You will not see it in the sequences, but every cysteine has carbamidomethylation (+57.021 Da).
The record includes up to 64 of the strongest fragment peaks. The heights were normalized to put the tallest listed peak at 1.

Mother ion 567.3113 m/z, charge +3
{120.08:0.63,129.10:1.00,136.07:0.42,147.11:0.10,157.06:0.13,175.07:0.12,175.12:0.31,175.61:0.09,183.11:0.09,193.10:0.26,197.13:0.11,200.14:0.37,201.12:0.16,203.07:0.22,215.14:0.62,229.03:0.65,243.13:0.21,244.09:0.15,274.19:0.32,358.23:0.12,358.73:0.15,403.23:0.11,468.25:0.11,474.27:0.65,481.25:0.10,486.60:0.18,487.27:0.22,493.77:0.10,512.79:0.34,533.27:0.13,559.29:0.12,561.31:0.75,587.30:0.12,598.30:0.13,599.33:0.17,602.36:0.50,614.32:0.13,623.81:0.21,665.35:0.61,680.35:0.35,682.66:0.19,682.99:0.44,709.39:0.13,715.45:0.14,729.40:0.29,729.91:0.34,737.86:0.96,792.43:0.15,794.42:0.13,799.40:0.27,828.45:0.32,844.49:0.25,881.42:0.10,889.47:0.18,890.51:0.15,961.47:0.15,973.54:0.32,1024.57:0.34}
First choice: ELKDQIEELKAEVR
Chance of being right: 0.99
Monoisotopic mass: 1698.9152 Da | Error: -1.8 ppm | Intensity explained: 40% | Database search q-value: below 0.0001 | Protein match: EVI5-like protein (EVI5L, Q96CN4) | Taxon: Homo sapiens | Neutral mass: 1698.912 Da | Order not shown by the fragments: E1-L2, D4-Q5
Marked peaks:
y(1) 175.12
a(2) 215.14
b(2) 243.13
y(2) 274.19
y(6)^2 358.23
y(3) 403.23
b(4)-18 468.25
y(4) 474.27
y(12)^3 486.60
y(8)^2 487.27
parent-18^3 561.31
y(10)-17^2 599.33
y(5) 602.36
b(5) 614.32
y(11)^2 665.35
b(6)-18 709.39
y(6) 715.45
y(12)^2 729.40
y(12)^2 iso1 729.91
y(7) 844.49
y(8) 973.54

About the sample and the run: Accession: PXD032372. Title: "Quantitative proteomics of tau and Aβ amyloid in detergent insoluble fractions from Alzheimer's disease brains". The sample is from Homo sapiens. Protease used: trypsin. Mass spectrometer Orbitrap Eclipse, fragmentation HCD.